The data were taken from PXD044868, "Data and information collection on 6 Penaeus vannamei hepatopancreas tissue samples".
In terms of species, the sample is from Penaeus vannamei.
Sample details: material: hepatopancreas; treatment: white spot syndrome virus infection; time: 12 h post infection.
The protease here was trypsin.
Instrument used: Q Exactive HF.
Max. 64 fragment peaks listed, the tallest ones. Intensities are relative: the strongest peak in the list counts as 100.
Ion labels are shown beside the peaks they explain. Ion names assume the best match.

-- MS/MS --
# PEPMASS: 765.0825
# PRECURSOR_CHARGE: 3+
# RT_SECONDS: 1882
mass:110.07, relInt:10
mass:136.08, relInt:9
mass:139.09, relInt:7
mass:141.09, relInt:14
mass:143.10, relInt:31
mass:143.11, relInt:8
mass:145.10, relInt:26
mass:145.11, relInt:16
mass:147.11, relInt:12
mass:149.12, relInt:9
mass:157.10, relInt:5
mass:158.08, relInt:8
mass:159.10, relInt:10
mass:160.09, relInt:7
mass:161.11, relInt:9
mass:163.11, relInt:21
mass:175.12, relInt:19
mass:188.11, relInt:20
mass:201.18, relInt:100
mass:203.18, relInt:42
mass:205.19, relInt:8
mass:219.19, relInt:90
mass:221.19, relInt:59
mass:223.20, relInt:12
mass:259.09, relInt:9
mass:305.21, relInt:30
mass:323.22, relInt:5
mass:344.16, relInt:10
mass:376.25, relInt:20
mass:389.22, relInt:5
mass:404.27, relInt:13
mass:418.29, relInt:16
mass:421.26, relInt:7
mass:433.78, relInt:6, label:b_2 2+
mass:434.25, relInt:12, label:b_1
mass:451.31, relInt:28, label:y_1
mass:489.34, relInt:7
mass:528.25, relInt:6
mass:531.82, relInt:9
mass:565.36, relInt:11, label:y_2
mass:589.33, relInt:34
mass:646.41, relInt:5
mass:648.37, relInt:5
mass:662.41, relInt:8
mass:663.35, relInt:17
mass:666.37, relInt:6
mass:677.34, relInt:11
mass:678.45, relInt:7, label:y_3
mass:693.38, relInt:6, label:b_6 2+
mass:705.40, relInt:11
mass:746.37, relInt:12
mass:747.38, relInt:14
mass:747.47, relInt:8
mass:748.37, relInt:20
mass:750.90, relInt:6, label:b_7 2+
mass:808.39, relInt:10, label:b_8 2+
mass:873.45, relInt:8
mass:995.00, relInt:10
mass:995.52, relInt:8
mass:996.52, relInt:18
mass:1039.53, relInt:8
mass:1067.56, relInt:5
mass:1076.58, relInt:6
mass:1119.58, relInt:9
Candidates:
  [iTRAQ8plex]-EK[iTRAQ8plex]LC[Carbamidomethyl]MDDDINK[iTRAQ8plex], high
Elemental formula: C76[13C]21H165N24[15N]3O31S2 | Monoisotopic mass: 2292.2222 Da | Precursor mass error: +1.5 ppm | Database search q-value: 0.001 | Protein: long-chain-fatty-acid--CoA ligase (C7M84_021341, A0A3R7PWQ1) | Position in protein: 585-595 | Species: Penaeus vannamei | Order taken from the database: L3-D6